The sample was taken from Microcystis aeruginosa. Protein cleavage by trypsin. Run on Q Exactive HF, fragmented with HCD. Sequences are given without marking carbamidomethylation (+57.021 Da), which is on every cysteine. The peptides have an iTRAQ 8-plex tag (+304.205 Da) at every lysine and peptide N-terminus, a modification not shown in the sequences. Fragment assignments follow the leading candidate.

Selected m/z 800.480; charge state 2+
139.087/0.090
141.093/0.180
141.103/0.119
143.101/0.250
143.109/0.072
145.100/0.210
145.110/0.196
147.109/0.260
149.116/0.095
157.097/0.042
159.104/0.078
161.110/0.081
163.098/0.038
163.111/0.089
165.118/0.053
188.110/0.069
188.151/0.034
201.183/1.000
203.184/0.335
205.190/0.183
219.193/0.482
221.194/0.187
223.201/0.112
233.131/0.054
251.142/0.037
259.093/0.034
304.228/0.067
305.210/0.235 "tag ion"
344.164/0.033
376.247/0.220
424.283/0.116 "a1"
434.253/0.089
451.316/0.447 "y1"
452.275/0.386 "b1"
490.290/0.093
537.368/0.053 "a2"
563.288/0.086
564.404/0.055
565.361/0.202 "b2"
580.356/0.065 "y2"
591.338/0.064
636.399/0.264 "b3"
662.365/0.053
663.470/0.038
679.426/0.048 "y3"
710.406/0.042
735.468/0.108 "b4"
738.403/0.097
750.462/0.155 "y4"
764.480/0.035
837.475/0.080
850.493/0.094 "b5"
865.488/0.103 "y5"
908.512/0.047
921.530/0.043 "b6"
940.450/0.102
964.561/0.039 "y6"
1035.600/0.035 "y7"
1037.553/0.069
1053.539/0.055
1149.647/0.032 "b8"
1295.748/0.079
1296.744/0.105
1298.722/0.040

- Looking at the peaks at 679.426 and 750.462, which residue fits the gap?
  Subtraction gives 71.036, which matches the residue mass of alanine (A) (71.037).

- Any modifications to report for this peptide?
  No, none.

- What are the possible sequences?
  FLAVDAVEK
How sure: 99%